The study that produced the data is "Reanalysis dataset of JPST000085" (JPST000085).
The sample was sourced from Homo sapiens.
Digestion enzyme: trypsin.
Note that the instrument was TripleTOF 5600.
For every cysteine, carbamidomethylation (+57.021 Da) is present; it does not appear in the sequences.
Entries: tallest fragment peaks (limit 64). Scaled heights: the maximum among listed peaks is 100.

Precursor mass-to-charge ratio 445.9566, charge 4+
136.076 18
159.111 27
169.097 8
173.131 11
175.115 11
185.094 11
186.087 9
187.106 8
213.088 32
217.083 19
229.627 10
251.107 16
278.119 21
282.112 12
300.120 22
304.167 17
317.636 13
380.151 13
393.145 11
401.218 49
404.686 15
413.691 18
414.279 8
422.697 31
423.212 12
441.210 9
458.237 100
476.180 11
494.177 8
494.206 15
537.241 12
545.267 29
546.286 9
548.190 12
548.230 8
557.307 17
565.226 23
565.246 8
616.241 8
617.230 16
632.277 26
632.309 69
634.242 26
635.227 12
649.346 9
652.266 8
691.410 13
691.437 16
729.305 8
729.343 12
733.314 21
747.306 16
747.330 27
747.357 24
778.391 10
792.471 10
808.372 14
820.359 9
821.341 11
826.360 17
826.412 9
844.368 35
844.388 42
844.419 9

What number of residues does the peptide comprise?
Residue count: 17.

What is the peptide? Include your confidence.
{"TDYNASVSVPDSSGPER": "firm"}

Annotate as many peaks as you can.
136.076 [Imm-Y] | 185.094 [int(PD-CO)] | 213.088 [int(PD)] | 217.083 [b(2)+] | 229.627 [y(4)++] | 282.112 [int(PDS-H2O)] | 300.120 [int(PDS)] | 304.167 [y(2)+] | 380.151 [b(3)+] | 393.145 [int(DYN)] | 401.218 [y(3)+] | 413.691 [y(8)-H2O++] | 422.697 [y(8)++] | 441.210 [y(4)-NH3+] | 458.237 [y(4)+] | 476.180 [b(4)-H2O+] | 545.267 [y(5)+] | 548.190 [b(5)-NH3+] | 565.226 [b(5)+] | 632.309 [y(6)+] | 634.242 [b(6)-H2O+] | 635.227 [b(6)-NH3+] | 652.266 [b(6)+] | 729.305 [y(7)-H2O+] | 733.314 [b(7)-H2O+] | 747.330 [y(7)+] | 820.359 [b(8)-H2O+] | 821.341 [b(8)-NH3+] | 826.360 [y(8)-H2O+] | 844.388 [y(8)+]

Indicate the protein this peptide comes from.
Heterogeneous nuclear ribonucleoprotein K (HNRNPK, P61978), residues 70 to 86.

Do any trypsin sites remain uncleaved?
No, none.

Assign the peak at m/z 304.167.
Peak m/z 304.167 -> y(2)+: the last 2 residues (ER), charge 1+.